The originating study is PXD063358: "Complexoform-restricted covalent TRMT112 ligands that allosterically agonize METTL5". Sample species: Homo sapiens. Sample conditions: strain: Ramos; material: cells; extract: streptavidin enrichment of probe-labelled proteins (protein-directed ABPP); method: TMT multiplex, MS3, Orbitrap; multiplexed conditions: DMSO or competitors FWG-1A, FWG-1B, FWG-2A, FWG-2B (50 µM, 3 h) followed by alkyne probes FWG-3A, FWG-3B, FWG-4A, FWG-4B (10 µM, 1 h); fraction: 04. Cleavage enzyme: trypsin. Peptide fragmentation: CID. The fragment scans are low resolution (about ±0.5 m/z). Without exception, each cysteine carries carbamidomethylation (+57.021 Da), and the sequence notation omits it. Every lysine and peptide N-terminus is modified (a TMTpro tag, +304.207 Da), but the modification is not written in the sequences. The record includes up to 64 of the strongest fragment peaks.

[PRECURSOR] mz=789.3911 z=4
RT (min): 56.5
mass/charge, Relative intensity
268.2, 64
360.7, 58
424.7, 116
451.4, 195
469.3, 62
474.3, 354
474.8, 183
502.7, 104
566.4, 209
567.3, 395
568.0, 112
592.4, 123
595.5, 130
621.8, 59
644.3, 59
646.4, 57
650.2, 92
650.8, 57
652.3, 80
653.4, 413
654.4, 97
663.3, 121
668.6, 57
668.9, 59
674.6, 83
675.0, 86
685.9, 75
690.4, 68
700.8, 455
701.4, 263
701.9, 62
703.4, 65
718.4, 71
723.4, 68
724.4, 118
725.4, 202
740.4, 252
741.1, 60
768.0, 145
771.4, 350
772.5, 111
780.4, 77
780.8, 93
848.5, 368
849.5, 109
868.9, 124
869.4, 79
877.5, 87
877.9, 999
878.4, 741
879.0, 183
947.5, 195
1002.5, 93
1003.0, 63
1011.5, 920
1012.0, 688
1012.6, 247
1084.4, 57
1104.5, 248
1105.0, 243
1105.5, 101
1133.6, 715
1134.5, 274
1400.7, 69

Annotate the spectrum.
mz,ion
451.4,y1 +K
566.4,y2 +D
653.4,y3 +S
724.4,y4 +A
621.8,y9²⁺
650.2,y10²⁺ +G
685.9,y11²⁺ +A
877.9,y15²⁺
1011.5,y18²⁺ +PGI
1104.5,y20²⁺ +GE
592.4,b3 +GTE
663.3,b4 +A
848.5,b6 +GQ
424.7,b6²⁺
947.5,b7 +V
474.3,b7²⁺
1133.6,b9 +GE
567.3,b9²⁺
1400.7,b12 +PGI
700.8,b12²⁺
868.9,y15-H2O²⁺
1002.5,y18-H2O²⁺
646.4,b4-NH3
703.4,b5-NH3
740.4,b13-H2O²⁺
654.4,y3 isotope
849.5,b6 isotope
1134.5,b9 isotope

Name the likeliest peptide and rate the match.
* GTEAGQVGEPGIPTGEAGPSCSSASDK | almost certain, 99%

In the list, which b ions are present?
b3, b4, b6, b7, b9 and b12.

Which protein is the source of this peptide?
Protein phosphatase 1G (PPM1G, O15355), residues 221 to 247.

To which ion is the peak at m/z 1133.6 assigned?
You are looking at b9 at m/z 1133.6, which corresponds to the first 9 residues (GTEAGQVGE), charge 1+.